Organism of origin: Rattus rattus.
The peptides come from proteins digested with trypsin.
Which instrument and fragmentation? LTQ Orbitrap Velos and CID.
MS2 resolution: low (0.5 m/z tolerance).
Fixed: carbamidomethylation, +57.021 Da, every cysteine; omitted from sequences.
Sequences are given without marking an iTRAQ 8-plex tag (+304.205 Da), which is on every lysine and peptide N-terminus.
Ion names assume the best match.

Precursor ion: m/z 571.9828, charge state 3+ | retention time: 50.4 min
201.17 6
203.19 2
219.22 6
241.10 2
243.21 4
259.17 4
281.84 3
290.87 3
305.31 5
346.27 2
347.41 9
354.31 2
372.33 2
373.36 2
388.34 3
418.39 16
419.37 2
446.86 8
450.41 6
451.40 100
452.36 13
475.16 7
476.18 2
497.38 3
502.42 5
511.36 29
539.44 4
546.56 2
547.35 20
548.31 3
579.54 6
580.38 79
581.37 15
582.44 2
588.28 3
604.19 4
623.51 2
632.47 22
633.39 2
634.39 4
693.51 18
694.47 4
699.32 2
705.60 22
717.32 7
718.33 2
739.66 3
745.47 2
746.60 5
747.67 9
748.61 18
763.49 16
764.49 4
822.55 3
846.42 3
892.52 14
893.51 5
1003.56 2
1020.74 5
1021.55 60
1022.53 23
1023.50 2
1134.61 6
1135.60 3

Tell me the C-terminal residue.
Lysine, written K.

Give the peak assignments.
y3(2+) at 347.41; b1 at 418.39; b1 13C at 419.37; b5(2+) at 446.86; y1 at 451.40; y1 13C at 452.36; b6(2+) at 511.36; b2 at 547.35; b2 13C at 548.31; y2 at 580.38; y2 13C at 581.37; b8(2+) at 632.47; b3 at 634.39; y3 at 693.51; y3 13C at 694.47; b4-H2O at 745.47; b4 at 763.49; b4 13C at 764.49; y4 at 822.55; b5 at 892.52; b5 13C at 893.51; b6-H2O at 1003.56; b6 at 1021.55; b6 13C at 1022.53; b7 at 1134.61; b7 13C at 1135.60

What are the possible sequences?
1. LESEEELEK (confidence 0.99)

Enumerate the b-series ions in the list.
b1, b2, b3, b4, b5, b6, b7 and b8.

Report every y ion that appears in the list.
y1, y2, y3 and y4.

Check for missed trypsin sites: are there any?
Missed cleavages: none.

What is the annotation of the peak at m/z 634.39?
m/z 634.39: b3, the first 3 residues (LES), charge 1+.